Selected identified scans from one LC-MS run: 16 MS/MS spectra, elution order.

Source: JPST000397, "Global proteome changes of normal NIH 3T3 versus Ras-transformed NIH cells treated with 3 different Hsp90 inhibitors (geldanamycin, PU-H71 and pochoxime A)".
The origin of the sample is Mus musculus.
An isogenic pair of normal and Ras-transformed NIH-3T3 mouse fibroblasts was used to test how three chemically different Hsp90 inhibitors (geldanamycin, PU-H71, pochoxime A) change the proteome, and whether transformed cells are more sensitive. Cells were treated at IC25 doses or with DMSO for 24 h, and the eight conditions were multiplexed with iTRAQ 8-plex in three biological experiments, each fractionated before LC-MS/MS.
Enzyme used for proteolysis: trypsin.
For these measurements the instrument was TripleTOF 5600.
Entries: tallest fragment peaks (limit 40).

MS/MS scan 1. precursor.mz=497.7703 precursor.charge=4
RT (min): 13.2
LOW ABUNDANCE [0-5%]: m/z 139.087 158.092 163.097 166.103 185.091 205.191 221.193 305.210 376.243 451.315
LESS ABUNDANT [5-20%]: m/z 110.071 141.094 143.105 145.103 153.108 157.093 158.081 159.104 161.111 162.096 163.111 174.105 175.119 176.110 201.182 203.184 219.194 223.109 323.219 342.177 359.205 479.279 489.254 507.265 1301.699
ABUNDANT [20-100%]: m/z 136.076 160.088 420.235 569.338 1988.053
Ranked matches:
1) [iTRAQ8plex]-DSYGGPPRREPLPSR, 90%
Peak identities:
175.12 y1
359.21 y3
569.34 y5
420.24 b1
507.27 b2
158.09 y1-NH3
342.18 y3-NH3
1301.70 y12-NH3
489.25 b2-H2O
479.28 a2
1988.05 precursor
136.08 Imm-Y
305.21 cleaved tag

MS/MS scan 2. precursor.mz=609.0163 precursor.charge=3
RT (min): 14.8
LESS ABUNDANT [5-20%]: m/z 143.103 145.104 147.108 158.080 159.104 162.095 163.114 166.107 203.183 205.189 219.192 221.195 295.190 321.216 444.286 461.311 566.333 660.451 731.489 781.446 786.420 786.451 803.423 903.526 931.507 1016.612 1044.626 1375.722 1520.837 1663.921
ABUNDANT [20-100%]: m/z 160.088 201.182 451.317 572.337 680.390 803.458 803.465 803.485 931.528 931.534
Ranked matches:
1) [iTRAQ8plex]-RQVDQLTNDK[iTRAQ8plex], 99%
Peak identities:
451.32 y1
680.39 y3
781.45 y4
461.31 b1
295.19 b2^2
803.47 b4
931.53 b5
1044.63 b6
572.34 b2-NH3
786.45 b4-NH3
660.45 a3
903.53 a5
1016.61 a6

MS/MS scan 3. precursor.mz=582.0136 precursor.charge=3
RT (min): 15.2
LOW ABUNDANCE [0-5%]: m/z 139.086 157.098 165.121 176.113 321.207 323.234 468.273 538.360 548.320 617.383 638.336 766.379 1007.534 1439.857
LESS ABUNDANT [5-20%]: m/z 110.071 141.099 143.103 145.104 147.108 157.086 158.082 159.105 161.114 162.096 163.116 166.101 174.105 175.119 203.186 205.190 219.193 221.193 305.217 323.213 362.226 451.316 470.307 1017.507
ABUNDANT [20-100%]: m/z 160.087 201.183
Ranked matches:
1) [iTRAQ8plex]-K[iTRAQ8plex]IQQNTFTR, 90%
Peak identities:
175.12 y1
638.34 y5
766.38 y6
1007.53 y8

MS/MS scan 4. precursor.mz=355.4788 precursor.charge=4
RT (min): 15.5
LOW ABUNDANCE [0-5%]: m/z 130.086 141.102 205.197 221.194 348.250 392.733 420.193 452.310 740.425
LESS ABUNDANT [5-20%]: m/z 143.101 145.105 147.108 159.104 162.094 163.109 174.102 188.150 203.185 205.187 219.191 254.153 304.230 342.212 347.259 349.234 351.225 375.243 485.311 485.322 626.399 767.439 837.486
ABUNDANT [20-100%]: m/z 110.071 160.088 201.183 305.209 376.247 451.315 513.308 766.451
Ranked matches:
1) [iTRAQ8plex]-AHLGTALK[iTRAQ8plex], 99%
Peak identities:
451.32 y1
376.25 b1
513.31 b2
626.40 b3
342.21 b4^2
392.73 b5^2
766.45 b5-H2O
837.49 b6-H2O
348.25 a1
485.31 a2
351.23 precursor-NH3^4
110.07 Imm-H
305.21 cleaved tag

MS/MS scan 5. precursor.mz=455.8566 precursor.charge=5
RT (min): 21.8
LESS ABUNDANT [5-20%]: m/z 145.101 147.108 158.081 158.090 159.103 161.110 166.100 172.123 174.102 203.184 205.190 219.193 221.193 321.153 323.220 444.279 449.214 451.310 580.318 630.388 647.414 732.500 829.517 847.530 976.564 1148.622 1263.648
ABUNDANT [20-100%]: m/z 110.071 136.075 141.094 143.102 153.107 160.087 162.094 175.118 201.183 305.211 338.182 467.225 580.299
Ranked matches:
1) [iTRAQ8plex]-RVSISEGDDK[iTRAQ8plex]IEYR, 99%
Peak identities:
175.12 y1
338.18 y2
467.23 y3
647.41 b3
847.53 b5
976.56 b6
1148.62 b8
1263.65 b9
158.09 y1-NH3
321.15 y2-NH3
449.21 y3-H2O
630.39 b3-NH3
829.52 b5-H2O
136.08 Imm-Y
305.21 cleaved tag

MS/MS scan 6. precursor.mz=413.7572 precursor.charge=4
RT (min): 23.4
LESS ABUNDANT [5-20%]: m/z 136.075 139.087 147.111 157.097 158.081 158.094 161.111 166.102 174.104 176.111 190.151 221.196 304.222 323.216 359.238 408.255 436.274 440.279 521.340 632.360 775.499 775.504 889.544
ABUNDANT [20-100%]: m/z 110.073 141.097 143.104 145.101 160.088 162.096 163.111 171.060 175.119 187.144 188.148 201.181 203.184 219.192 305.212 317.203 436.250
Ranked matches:
1) [iTRAQ8plex]-MLTINPAK[iTRAQ8plex]R, 99%
Peak identities:
175.12 y1
775.50 y4
889.54 y5
436.25 b1
158.09 y1-NH3
408.26 a1
521.34 a2
305.21 cleaved tag

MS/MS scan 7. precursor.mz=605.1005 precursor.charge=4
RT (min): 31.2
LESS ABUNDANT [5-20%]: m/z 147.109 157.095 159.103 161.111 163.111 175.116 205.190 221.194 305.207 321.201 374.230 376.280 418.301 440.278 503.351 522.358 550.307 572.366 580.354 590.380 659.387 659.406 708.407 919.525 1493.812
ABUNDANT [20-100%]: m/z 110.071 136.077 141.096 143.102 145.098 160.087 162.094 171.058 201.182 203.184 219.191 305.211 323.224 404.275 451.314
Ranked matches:
1) [iTRAQ8plex]-VVSSIEQK[iTRAQ8plex]TEGAEK[iTRAQ8plex], 99%
Peak identities:
451.31 y1
580.35 y2
708.41 y4
404.28 b1
503.35 b2
590.38 b3
919.53 b6
572.37 b3-H2O
659.41 b4-H2O
376.28 a1
305.21 cleaved tag

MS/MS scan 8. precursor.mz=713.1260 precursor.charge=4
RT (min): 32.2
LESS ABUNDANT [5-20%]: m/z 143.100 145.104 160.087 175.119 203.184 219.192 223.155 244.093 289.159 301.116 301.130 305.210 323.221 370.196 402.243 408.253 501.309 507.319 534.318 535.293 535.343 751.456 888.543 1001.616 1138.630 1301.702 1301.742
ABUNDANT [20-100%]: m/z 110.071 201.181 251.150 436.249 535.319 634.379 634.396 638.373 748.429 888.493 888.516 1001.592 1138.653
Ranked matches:
1) [iTRAQ8plex]-MVVNEGADGGQSVYHIHLHVLGGR, 99%
Peak identities:
175.12 y1
289.16 y3
402.24 y4
501.31 y5
638.37 y6
751.46 y7
888.52 y8
1001.59 y9
1138.65 y10
1301.74 y11
436.25 b1
535.32 b2
634.40 b3
748.43 b4
408.25 a1
507.32 a2
223.16 int(HI-CO)
244.09 int(NE)
251.15 int(HI)
301.13 int(YH)
110.07 Imm-H
305.21 cleaved tag

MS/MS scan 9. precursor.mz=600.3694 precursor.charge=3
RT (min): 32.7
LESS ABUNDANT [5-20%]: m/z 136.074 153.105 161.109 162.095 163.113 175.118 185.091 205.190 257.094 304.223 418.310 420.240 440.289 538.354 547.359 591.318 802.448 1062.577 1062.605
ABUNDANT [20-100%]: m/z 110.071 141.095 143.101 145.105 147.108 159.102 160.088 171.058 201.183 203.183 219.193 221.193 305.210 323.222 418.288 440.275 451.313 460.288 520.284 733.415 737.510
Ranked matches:
1) [iTRAQ8plex]-K[iTRAQ8plex]LFVQDLATR, 90%
Peak identities:
175.12 y1
460.29 y4
802.45 y7
1062.61 y9
737.51 b1

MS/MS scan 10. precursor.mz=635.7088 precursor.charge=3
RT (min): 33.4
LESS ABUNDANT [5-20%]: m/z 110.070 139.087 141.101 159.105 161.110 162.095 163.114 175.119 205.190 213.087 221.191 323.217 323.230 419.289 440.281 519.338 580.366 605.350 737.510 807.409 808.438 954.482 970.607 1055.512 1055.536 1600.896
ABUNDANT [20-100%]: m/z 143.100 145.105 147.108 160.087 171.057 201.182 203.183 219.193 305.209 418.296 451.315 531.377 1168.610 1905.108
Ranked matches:
1) [iTRAQ8plex]-K[iTRAQ8plex]LTFSNFGNLR, 90%
Peak identities:
175.12 y1
807.41 y7
954.48 y8
1055.54 y9
1168.61 y10
737.51 b1
1600.90 b9-NH3
1905.11 precursor

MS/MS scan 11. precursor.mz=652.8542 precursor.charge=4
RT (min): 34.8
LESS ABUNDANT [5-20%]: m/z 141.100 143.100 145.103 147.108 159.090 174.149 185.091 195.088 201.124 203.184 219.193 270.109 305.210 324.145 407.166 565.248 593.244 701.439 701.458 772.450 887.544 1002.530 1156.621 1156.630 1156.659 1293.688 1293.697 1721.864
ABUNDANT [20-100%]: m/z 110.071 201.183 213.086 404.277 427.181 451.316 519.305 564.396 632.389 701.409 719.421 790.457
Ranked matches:
1) [iTRAQ8plex]-VDISAPDVDVHGPDWHLK[iTRAQ8plex], 99%
Peak identities:
451.32 y1
564.40 y2
701.46 y3
887.54 y4
1156.63 y7
1293.70 y8
404.28 b1
519.31 b2
632.39 b3
719.42 b4
790.46 b5
1002.53 b7
1721.86 b14
701.41 b4-H2O
772.45 b5-H2O
185.09 int(PD-CO)
195.09 int(HG)
201.12 int(IS)
213.09 int(PD)
270.11 int(GPD)
324.15 int(WH)
407.17 int(HGPD)
427.18 int(PDVD)
110.07 Imm-H
159.09 Imm-W
305.21 cleaved tag

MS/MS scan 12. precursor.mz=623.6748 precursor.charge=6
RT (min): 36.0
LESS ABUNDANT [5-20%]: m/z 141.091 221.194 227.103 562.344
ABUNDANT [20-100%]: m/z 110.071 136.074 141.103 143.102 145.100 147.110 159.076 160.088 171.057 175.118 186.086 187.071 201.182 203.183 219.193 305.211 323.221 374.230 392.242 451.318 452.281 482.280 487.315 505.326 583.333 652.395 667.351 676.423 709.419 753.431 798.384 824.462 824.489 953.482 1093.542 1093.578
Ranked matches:
1) [iTRAQ8plex]-SIFGEDALANVSIEK[iTRAQ8plex]PVHQGPDAAVTGHIR, 90%
Peak identities:
175.12 y1
482.28 y4
583.33 y5
753.43 y7
824.46 y8
1093.58 y11
392.24 b1
505.33 b2
652.40 b3
709.42 b4
953.48 b6
487.32 b2-H2O
110.07 Imm-H
305.21 cleaved tag

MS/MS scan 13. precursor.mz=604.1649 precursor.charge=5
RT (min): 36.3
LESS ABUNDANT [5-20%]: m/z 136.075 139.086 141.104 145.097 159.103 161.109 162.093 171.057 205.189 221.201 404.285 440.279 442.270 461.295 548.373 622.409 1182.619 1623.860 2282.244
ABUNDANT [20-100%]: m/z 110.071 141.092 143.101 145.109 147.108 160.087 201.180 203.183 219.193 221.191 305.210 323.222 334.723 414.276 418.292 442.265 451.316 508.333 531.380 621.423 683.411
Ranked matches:
1) [iTRAQ8plex]-HLQLAIRNDEELNK[iTRAQ8plex]LLGK[iTRAQ8plex], 90%
Peak identities:
451.32 y1
508.33 y2
621.42 y3
442.27 b1
683.41 b3
1623.86 b11
414.28 a1
110.07 Imm-H
305.21 cleaved tag

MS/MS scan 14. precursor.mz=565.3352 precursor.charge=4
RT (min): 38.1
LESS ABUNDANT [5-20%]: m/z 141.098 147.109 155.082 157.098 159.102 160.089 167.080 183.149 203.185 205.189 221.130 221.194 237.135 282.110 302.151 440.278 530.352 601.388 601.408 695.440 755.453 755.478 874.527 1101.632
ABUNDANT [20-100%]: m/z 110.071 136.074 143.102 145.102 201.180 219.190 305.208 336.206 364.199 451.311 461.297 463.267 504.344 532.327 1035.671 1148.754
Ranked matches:
1) [Acetyl]-ALHVPK[iTRAQ8plex]APGFAQMLK[iTRAQ8plex], 90%
Peak identities:
451.31 y1
695.44 y3
364.20 b3
463.27 b4
532.33 b7^2
336.21 a3
302.15 int(PGF)
110.07 Imm-H

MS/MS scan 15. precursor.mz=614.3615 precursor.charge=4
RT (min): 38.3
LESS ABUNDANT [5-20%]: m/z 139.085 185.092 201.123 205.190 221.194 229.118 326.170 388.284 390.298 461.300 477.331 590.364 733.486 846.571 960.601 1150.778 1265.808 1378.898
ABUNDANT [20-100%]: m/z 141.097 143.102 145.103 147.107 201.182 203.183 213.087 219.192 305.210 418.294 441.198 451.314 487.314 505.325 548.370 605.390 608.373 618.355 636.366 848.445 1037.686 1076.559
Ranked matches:
1) [iTRAQ8plex]-ISMPDVDLELK[iTRAQ8plex]GPK[iTRAQ8plex], 99%
Peak identities:
451.31 y1
548.37 y2
605.39 y3
1037.69 y4
1150.78 y5
418.29 b1
505.33 b2
636.37 b3
848.45 b5
487.31 b2-H2O
618.36 b3-H2O
390.30 a1
477.33 a2
608.37 a3
185.09 int(PD-CO)
201.12 int(DL-CO)
213.09 int(PD)
229.12 int(DL)
305.21 cleaved tag

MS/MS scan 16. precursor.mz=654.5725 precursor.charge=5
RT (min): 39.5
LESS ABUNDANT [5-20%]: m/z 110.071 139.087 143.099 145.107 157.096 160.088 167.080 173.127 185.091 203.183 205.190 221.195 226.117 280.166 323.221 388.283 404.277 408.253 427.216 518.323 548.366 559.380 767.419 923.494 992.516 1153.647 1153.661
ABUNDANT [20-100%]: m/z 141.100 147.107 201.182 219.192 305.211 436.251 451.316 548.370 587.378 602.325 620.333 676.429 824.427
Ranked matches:
1) [iTRAQ8plex]-MPSFGVSAPGK[iTRAQ8plex]PSLEASLEVGAPK[iTRAQ8plex], 90%
Peak identities:
451.32 y1
548.37 y2
676.43 y4
436.25 b1
620.33 b3
824.43 b5
923.49 b6
602.33 b3-H2O
992.52 b7-H2O
408.25 a1
157.10 int(GV)
167.08 int(PS-H2O)
185.09 int(PS)
226.12 int(APG)
427.22 int(PSLE)
587.38 int(PGK[iTRAQ8plex])
305.21 cleaved tag